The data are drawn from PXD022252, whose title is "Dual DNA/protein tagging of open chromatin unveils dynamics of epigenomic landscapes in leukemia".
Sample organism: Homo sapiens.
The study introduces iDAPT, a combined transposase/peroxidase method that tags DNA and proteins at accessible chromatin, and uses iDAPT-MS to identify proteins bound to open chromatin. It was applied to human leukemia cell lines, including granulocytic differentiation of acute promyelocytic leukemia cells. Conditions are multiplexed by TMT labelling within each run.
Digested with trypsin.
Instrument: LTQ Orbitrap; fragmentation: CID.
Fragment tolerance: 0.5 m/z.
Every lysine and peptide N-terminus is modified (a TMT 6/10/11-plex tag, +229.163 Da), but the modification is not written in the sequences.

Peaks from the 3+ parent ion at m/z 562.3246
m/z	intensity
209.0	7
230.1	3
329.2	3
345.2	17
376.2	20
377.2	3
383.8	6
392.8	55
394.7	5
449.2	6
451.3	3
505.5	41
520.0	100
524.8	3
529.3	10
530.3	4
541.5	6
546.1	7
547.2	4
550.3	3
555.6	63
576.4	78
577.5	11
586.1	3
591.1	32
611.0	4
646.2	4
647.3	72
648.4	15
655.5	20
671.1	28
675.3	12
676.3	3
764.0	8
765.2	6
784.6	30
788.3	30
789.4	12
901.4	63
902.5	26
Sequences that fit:
  N[Deamidated]GTTALIHAAEK, probability 98%
Formula: C68[13C]8H127N17[15N]2O23 | Matched intensity: 80% | Protein: M-phase phosphoprotein 8 (MPHOSPH8, Q99549) | Protein positions: 633-644 | Organism: Homo sapiens | Measured neutral mass: 1683.952 Da | Order not fixed by the main ion series: G2-T4
Peak identities:
| m/z | ion |
|---|---|
| 376.2 | y1 |
| 576.4 | y3 |
| 647.3 | y4 |
| 392.8 | y5 2+ |
| 449.2 | y6 2+ |
| 541.5 | y8 2+ |
| 671.1 | y11 2+ |
| 345.2 | b1 |
| 675.3 | b5 |
| 788.3 | b6 |
| 394.7 | b6 2+ |
| 901.4 | b7 |
| 451.3 | b7 2+ |
| 520.0 | b8 2+ |
| 591.1 | b10 2+ |
| 655.5 | b11 2+ |
| 505.5 | y7 2+ or y2 |
| 377.2 | y1 iso1 |
| 577.5 | y3 iso1 |
| 648.4 | y4 iso1 |
| 676.3 | b5 iso1 |
| 789.4 | b6 iso1 |
| 902.5 | b7 iso1 |